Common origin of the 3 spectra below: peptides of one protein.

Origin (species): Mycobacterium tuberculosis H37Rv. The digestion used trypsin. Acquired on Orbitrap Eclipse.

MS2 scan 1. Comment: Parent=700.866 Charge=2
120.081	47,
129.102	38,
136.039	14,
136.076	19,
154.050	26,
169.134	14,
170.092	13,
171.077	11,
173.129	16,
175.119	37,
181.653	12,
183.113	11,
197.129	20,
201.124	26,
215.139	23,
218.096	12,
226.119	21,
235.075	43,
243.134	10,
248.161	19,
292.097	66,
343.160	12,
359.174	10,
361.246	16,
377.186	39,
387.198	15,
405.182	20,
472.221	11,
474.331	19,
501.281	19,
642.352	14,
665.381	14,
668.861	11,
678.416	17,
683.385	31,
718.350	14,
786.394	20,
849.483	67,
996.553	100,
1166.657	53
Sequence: SM[Oxidation]GLFGNGFLLTK
Reliability: very high, 99%
Assignments:
120.081	imm. F
129.102	y1-H2O
171.077	b2-CH4SO
197.129	internal LT-H2O
215.139	internal LT
235.075	b2
248.161	y2
292.097	b3
361.246	y3
377.186	a4
405.182	b4
474.331	y4
678.416	y6
849.483	y8
996.553	y9
1166.657	y11

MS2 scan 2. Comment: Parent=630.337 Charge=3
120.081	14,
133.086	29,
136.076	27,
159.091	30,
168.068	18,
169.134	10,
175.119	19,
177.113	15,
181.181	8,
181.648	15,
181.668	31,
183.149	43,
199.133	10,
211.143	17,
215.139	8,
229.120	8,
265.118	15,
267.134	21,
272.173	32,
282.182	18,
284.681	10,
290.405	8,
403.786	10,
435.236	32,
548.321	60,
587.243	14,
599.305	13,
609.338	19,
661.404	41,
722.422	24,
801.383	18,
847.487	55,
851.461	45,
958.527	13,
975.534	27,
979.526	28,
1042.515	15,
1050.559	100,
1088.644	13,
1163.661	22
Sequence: YEGGPTPVLQWLLYPR
Reliability: very high, 99%
Assignments:
136.076	imm. Y
159.091	imm. W
175.119	y1
265.118	a2
272.173	y2
435.236	y3
548.321	y4
587.243	b6-H2O
661.404	y5
801.383	b8
847.487	y6
958.527	y7-NH3
975.534	y7
1042.515	b10
1088.644	y8

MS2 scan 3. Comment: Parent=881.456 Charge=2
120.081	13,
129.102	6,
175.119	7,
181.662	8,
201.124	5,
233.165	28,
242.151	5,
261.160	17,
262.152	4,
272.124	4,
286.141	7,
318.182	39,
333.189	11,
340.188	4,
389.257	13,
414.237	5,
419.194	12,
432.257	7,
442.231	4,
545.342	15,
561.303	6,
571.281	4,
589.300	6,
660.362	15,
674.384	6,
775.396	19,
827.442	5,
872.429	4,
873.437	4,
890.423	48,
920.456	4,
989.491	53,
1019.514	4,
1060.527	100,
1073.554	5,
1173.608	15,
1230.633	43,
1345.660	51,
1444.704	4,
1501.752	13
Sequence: IFGVDGLAVDDDIVASR
Reliability: very high, 99%
Assignments:
120.081	imm. F
175.119	y1
233.165	a2
242.151	internal GLA
261.160	b2
262.152	y2
272.124	internal GVD
286.141	internal DGL
318.182	b3
333.189	y3
419.194	internal FGVD
432.257	y4
545.342	y5
561.303	a6
589.300	b6
660.362	y6
775.396	y7
890.423	y8
989.491	y9
1060.527	y10
1173.608	y11
1230.633	y12
1345.660	y13
1501.752	y15

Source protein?
Carboxylic ester hydrolase LipN (lipN, P95125).

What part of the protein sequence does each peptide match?
IFGVDGLAVDDDIVASR (74-90), YEGGPTPVLQWLLYPR (235-250), SMGLFGNGFLLTK (259-271).

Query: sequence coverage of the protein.
The sequence coverage is 46 of 376 residues, equal to 12%.